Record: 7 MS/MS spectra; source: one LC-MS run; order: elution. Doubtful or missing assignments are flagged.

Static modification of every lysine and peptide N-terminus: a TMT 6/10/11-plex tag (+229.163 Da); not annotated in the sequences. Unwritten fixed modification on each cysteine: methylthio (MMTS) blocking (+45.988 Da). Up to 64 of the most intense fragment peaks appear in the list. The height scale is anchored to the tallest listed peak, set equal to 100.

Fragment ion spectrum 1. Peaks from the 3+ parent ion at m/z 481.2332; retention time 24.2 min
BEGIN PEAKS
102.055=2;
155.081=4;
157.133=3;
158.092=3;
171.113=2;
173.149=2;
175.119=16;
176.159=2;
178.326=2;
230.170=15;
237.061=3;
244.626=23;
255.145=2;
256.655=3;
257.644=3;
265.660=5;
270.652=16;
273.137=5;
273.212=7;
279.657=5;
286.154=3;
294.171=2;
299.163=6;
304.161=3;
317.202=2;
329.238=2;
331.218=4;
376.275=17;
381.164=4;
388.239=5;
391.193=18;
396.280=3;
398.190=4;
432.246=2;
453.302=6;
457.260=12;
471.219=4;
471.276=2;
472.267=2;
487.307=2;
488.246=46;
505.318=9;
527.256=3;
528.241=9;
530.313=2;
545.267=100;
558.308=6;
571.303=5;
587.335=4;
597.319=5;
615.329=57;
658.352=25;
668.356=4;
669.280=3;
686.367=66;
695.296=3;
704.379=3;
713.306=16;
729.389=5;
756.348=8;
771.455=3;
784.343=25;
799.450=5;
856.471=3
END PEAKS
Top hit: TGS[Phospho]TGALGPSER
Certainty: probable, 95%
Alternative assignments: nothing close
Monoisotopic mass: 1440.6813 Da; Precursor mass error: -2.4 ppm; Bond coverage: 9 of 11; Precursor neutral mass: 1440.678 Da
Peak assignments:
- 102.055: E immonium
- 155.081: internal-GP
- 158.092: y1-NH3
- 171.113: internal-LG
- 175.119: y1
- 230.170: tag ion
- 244.626: y4++
- 273.137: y5++
- 286.154: y2-H2O
- 304.161: y2
- 331.218: b1
- 388.239: b2
- 391.193: y3
- 457.260: b3-H3PO4
- 471.219: y4-NH3
- 488.246: y4
- 527.256: y5-H2O
- 528.241: y5-NH3
- 545.267: y5
- 558.308: b4-H3PO4
- 615.329: b5-H3PO4
- 658.352: y6
- 686.367: b6-H3PO4
- 695.296: b5-H2O
- 713.306: b5
- 729.389: y7
- 756.348: a6
- 784.343: b6
- 799.450: b7-H3PO4
- 856.471: b8-H3PO4

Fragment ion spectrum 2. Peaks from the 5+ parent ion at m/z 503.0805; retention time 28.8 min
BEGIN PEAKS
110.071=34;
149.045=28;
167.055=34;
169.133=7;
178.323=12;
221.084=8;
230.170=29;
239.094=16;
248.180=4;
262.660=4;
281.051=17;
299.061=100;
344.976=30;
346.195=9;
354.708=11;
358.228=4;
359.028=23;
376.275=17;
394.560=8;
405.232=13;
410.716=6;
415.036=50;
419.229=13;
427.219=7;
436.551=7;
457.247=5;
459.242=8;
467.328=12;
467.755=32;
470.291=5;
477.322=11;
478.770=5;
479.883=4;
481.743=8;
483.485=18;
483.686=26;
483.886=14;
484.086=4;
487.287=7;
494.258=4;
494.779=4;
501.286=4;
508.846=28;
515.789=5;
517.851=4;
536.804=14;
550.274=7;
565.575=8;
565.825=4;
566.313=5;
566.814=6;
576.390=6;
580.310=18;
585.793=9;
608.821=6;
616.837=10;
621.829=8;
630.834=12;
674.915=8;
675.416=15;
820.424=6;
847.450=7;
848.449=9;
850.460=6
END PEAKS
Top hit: ESERVTVET[Phospho]HTKVTK
Certainty: possible, 40%
Alternative assignments: ESERVTVETHT[Phospho]KVTK (unlikely, 35%); ES[Phospho]ERVTVETHTKVTK (unlikely, 15%); ESERVT[Phospho]VETHTKVTK (unlikely, 10%)
The fragments leave the site open.
Precursor neutral mass: 2510.366 Da
Peak assignments for the first candidate:
- 110.071: H immonium
- 230.170: tag ion
- 376.275: y1
- 457.247: b6-H2O++
- 467.328: y4++
- 477.322: y2
- 483.485: p-H3PO4^5
- 483.686: p-H3PO4^5 iso1
- 483.886: p-H3PO4^5 iso2
- 484.086: p-H3PO4^5 iso3
- 508.846: y5-H2O++
- 515.789: b7++
- 517.851: y5++
- 576.390: y3
- 580.310: b8++
- 621.829: b9-H3PO4++

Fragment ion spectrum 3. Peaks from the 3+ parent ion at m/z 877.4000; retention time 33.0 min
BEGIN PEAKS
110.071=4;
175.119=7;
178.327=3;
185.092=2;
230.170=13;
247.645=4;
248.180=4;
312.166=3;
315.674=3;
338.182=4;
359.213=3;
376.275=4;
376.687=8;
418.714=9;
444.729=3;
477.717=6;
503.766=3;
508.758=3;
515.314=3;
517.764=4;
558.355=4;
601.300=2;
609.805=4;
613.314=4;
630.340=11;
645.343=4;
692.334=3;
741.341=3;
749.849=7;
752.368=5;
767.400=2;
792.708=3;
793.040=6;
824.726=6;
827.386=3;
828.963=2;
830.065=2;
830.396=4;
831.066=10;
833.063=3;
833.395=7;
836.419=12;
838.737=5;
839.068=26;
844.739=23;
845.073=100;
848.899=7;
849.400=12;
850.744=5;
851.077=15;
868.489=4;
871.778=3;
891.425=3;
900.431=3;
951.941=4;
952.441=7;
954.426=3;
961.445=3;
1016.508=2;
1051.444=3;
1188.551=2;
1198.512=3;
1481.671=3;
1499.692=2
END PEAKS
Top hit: ERDHS[Phospho]PTPSVFNSDEERYR
Certainty: confident, 99%
Alternative assignments: nothing close
Monoisotopic mass: 2629.1761 Da; Precursor mass error: +0.8 ppm; Bond coverage: 12 of 18; Precursor neutral mass: 2629.178 Da
Peak assignments:
- 110.071: H immonium
- 175.119: y1
- 230.170: tag ion
- 247.645: y3++
- 312.166: y4++
- 315.674: b3++
- 338.182: y2
- 359.213: b1
- 376.687: y5++
- 418.714: b5-H3PO4++
- 477.717: y7++
- 515.314: b2
- 517.764: b7-H3PO4++
- 609.805: b9-H3PO4++
- 613.314: b3-NH3
- 630.340: b3
- 741.341: y12-NH3++
- 749.849: y12++
- 752.368: y5
- 767.400: b4
- 836.419: b5-H3PO4
- 844.739: p-H3PO4+++
- 848.899: y14++
- 849.400: y14++ iso1
- 951.941: y16-H3PO4++
- 952.441: y16-H3PO4++ iso1
- 954.426: y7
- 1051.444: y8-NH3
- 1198.512: y9-NH3
- 1481.671: y12-NH3

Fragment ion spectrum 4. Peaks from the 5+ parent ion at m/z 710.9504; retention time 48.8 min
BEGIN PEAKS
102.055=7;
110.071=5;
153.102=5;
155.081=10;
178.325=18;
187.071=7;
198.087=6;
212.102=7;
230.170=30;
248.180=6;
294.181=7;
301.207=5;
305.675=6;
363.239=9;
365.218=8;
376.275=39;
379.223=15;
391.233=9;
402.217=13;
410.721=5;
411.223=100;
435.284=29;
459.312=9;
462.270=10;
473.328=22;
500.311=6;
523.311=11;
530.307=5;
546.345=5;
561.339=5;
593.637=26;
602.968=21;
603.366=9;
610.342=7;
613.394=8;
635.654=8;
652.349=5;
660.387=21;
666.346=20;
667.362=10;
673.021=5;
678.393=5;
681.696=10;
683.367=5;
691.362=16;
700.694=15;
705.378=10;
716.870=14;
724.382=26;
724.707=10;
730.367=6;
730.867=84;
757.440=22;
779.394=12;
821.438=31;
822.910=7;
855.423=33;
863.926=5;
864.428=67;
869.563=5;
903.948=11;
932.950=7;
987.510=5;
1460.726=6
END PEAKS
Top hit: AGGPKPCSEEPST[Phospho]PPPVAVGTGEPGGSM[Oxidation]K
Certainty: likely, 80%
Alternative assignments: nothing close
Precursor neutral mass: 3549.716 Da
Peak assignments:
- 102.055: E immonium
- 155.081: internal-GP
- 187.071: internal-GE
- 212.102: internal-GGP
- 230.170: tag ion
- 294.181: internal-PPV
- 301.207: b1
- 305.675: y3++
- 365.218: internal-PPVA
- 376.275: y1
- 379.223: y6-CH4SO++
- 391.233: internal-PPPV
- 402.217: y6-H2O++
- 411.223: y6++
- 435.284: b5++
- 459.312: y2-CH4SO
- 462.270: internal-PPPVA
- 523.311: y2
- 546.345: y3-CH4SO
- 561.339: internal-PPPVAV
- 603.366: y4-CH4SO
- 610.342: y3
- 660.387: y5-CH4SO
- 666.346: b9++
- 667.362: y4
- 724.382: y5
- 730.867: b10++
- 757.440: y6-CH4SO
- 779.394: b11++
- 821.438: y6
- 822.910: b12++
- 864.428: b13-H3PO4++
- 869.563: b5
- 1460.726: b10

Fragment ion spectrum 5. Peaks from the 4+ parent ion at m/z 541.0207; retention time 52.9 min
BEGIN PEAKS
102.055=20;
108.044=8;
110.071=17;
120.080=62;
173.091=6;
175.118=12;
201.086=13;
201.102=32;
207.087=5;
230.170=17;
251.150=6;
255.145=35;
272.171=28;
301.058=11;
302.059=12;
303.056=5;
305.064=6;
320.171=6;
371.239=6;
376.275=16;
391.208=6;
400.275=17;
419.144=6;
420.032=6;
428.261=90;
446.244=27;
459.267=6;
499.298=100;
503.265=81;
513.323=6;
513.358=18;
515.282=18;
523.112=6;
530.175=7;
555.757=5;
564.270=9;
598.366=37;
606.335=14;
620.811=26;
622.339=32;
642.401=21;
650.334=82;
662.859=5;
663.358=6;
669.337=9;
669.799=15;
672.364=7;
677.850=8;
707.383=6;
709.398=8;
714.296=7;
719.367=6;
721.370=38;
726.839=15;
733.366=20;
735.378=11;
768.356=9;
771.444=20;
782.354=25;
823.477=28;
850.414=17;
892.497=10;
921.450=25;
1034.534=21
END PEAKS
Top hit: TDGFAEAIHS[Phospho]PQVAGVPR
Certainty: confident, 99%
Alternative assignments: nothing close
Monoisotopic mass: 2160.0568 Da; Precursor mass error: -1.4 ppm; Bond coverage: 14 of 17; Precursor neutral mass: 2160.054 Da
Peak assignments:
- 102.055: E immonium
- 110.071: H immonium
- 120.080: F immonium
- 173.091: internal-AE-CO
- 175.118: y1
- 201.086: internal-AE
- 230.170: tag ion
- 251.150: internal-IH
- 255.145: y2-NH3
- 272.171: y2
- 305.064: internal-HS[Phospho]
- 371.239: y3
- 428.261: y4
- 446.244: b2
- 499.298: y5
- 503.265: b3
- 515.282: y10-H3PO4++
- 530.175: internal-HS[Phospho]PQ
- 555.757: y10-NH3++
- 564.270: y10++
- 598.366: y6
- 620.811: y11++
- 622.339: a4
- 650.334: b4
- 669.337: b11-H3PO4++
- 669.799: b10++
- 707.383: y14-H3PO4++
- 709.398: y7-NH3
- 721.370: b5
- 733.366: b12-H3PO4++
- 782.354: b12++
- 823.477: y8
- 850.414: b6
- 892.497: y9-H3PO4
- 921.450: b7
- 1034.534: b8

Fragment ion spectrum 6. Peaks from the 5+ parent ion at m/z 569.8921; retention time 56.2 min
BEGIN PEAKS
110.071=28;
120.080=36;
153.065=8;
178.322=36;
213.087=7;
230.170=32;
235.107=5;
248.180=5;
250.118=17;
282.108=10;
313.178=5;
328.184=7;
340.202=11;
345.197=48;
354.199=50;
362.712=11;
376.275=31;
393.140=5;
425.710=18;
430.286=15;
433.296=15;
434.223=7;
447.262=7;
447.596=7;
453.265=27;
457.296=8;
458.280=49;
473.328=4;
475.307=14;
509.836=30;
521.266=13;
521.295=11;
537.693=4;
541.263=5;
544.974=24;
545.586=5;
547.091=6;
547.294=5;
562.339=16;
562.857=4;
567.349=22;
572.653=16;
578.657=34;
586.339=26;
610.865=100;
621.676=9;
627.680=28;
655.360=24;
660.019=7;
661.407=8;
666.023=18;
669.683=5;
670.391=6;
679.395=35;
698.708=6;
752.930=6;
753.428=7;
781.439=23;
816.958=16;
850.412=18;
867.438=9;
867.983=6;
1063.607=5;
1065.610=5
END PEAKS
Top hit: DLQS[Phospho]PDFTAGFHSDKVEGK
Certainty: confident, 99%
Alternative assignments: nothing close
Monoisotopic mass: 2844.4304 Da; Precursor mass error: -2.2 ppm; Bond coverage: 17 of 18; Precursor neutral mass: 2844.424 Da
Peak assignments:
- 110.071: H immonium
- 120.080: F immonium
- 213.087: internal-PD
- 230.170: tag ion
- 345.197: b1
- 376.275: y1
- 430.286: a2
- 433.296: y2
- 453.265: y8+++
- 458.280: b2
- 509.836: y5++
- 521.295: y10+++
- 544.974: y11+++
- 562.339: y3
- 567.349: y6++
- 578.657: y12+++
- 586.339: b3
- 610.865: y7++
- 627.680: y13+++
- 655.360: b4-H3PO4
- 661.407: y4
- 666.023: y14+++
- 670.391: y8-H2O++
- 679.395: y8++
- 752.930: y9++
- 753.428: y9++ iso1
- 781.439: y10++
- 816.958: y11++
- 867.438: b6-H3PO4

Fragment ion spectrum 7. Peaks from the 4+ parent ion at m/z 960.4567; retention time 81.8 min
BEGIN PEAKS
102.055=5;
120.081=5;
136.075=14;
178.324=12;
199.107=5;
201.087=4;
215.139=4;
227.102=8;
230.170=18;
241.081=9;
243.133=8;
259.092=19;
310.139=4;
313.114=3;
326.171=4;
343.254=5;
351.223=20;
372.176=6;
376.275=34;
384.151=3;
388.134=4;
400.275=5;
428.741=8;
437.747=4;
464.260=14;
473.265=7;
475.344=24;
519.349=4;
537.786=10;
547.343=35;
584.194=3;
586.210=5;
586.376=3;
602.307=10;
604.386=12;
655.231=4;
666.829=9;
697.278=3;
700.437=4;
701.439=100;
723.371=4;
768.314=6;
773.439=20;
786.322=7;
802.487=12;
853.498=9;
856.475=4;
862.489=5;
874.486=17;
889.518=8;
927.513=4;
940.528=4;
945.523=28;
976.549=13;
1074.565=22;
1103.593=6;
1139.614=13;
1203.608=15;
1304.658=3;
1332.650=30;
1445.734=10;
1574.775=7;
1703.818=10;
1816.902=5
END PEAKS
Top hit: IGFPETAEEELEEIAS[Phospho]ENSDSIYSSTPEVK
Certainty: unlikely, 35%
Alternative assignments: IGFPETAEEELEEIASENS[Phospho]DSIYSSTPEVK (unlikely, 35%); IGFPETAEEELEEIASENSDS[Phospho]IYSSTPEVK (unlikely, 25%)
The fragments leave the site open.
Precursor neutral mass: 3837.798 Da
Peak assignments for the first candidate:
- 102.055: E immonium
- 120.081: F immonium
- 136.075: Y immonium
- 199.107: internal-TP
- 201.087: internal-AE
- 215.139: internal-EL-CO
- 227.102: internal-PE
- 230.170: tag ion
- 241.081: internal-EE-H2O
- 243.133: internal-EL
- 259.092: internal-EE
- 326.171: internal-PEV
- 343.254: b1
- 351.223: y4++
- 372.176: internal-EEL
- 376.275: y1
- 388.134: internal-EEE
- 400.275: b2
- 475.344: y2
- 519.349: a3
- 547.343: b3
- 586.376: y3-H2O
- 604.386: y3
- 701.439: y4
- 773.439: b5
- 802.487: y5
- 856.475: b6-H2O
- 874.486: b6
- 889.518: y6
- 927.513: b7-H2O
- 945.523: b7
- 976.549: y7
- 1074.565: b8
- 1139.614: y8
- 1203.608: b9
- 1304.658: a10
- 1332.650: b10
- 1445.734: b11
- 1574.775: b12
- 1703.818: b13
- 1816.902: b14

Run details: The sample originates from Mus musculus. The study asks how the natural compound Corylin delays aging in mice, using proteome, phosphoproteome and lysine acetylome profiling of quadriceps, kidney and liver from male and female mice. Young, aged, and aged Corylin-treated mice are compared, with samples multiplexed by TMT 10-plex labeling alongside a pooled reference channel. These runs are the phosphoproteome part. Sample conditions: strain: C57BL/6J; material: quadriceps muscle; extract: TiO2 phosphopeptide enrichment (acetyl-lysine flow-through); sex: female; mixed groups: young, aged, aged + Corylin, pooled reference. The protein sample was treated with trypsin for digestion. The peptides were measured on Orbitrap Fusion Lumos.